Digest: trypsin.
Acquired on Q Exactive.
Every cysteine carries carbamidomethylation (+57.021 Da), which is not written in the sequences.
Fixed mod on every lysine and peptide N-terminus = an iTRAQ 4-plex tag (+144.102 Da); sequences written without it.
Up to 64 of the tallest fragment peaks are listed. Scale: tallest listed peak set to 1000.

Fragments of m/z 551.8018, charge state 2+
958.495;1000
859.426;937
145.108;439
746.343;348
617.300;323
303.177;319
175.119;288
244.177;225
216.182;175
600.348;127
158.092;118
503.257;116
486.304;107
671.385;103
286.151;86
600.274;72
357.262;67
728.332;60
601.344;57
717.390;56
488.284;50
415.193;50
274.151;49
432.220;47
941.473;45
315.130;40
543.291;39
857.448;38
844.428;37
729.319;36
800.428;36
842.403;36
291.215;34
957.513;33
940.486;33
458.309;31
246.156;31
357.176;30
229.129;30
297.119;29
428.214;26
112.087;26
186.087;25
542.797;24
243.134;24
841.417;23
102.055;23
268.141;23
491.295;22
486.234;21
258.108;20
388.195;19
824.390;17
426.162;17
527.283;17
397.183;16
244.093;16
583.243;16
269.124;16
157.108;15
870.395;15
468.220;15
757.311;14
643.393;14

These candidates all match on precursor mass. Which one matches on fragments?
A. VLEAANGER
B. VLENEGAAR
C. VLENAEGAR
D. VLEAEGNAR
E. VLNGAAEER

Candidate C, VLENAEGAR.

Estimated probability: 99%
Matched peaks: 102.055 is immonium E, 112.087 is immonium R-NH3, 145.108 is cleaved tag, 157.108 is y1-H2O+, 158.092 is y1-NH3+, 175.119 is y1+, 186.087 is internal NA, 216.182 is a1+, 229.129 is y2-NH3+, 243.134 is internal LE, 244.093 is internal EN, 244.177 is b1+, 246.156 is y2+, 258.108 is internal AEG, 286.151 is y3-NH3+, 297.119 is internal ENA-H2O, 303.177 is y3+, 315.130 is internal ENA, 357.176 is internal LEN, 357.262 is b2+, 415.193 is y4-NH3+, 428.214 is internal LENA, 432.220 is y4+, 458.309 is a3+, 486.234 is y5-NH3+, 486.304 is b3+, 503.257 is y5+, 542.797 is prec-H2O++, 543.291 is prec-NH3++, 600.274 is y6-NH3+, 600.348 is b4+, 617.300 is y6+, 643.393 is a5+, 671.385 is b5+, 728.332 is y7-H2O+, 729.319 is y7-NH3+, 746.343 is y7+, 800.428 is b6+, 841.417 is y8-H2O+, 842.403 is y8-NH3+, 857.448 is b7+, 859.426 is y8+